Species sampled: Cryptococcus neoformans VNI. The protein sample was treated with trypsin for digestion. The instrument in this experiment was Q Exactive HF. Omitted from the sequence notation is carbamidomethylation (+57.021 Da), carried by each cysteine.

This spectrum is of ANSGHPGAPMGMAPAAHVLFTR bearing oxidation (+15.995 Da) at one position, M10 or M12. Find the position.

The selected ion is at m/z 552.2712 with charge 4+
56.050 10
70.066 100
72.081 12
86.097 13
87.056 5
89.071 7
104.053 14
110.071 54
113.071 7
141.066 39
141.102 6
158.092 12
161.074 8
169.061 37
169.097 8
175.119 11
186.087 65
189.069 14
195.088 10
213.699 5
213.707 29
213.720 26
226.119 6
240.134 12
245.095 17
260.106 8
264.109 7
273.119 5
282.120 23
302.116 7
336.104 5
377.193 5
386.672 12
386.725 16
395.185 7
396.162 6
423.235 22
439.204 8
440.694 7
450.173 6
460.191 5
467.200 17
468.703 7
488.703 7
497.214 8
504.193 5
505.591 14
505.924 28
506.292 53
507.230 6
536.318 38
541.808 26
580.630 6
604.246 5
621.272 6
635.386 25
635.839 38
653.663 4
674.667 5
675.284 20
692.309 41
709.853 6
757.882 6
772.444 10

M10 is the site: ANSGHPGAPM[Oxidation]GMAPAAHVLFTR. The assignment to M10 agrees with b10++ at 468.703, b11++ at 497.214 and y12++ at 635.839, while the assignment to M12 does not.

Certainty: 0.98
Annotated peaks:
imm. P	70.066
b2+	186.087
imm. H	110.071
y9++	506.292
b8+	692.309
y4+	536.318
y12++	635.839
b2-NH3+	169.061
y10++	541.808
y5+	635.386
int SGH	282.120
y3+	423.235
b8-NH3+	675.284
int PM[Oxidation]	245.095
b5+	467.200
y6++	386.725
int GM	189.069
y14+++	505.591
imm. M	104.053
imm. L/I	86.097
imm. V	72.081
a2+	158.092
b9-NH3++	386.672
int APA	240.134
y1+	175.119
y6+	772.444
int GH	195.088
int AP	169.097
a5+	439.204
int GM-CO	161.074
b11++	497.214
int GMA	260.106
int SGH-H2O	264.109
b10++	468.703
b9++	395.185
b11-NH3++	488.703
int PM[Oxidation]G	302.116
int AP-CO	141.102
b7+	621.272
y17+++	580.630
int NSGH	396.162
b5-NH3+	450.173
y14++	757.882
int PGA	226.119
int PAAH	377.193
imm. N	87.056
b3+	273.119
b7-NH3+	604.246
int PM[Oxidation]GMA	504.193
b10-NH3++	460.191
int M[Oxidation]GM	336.104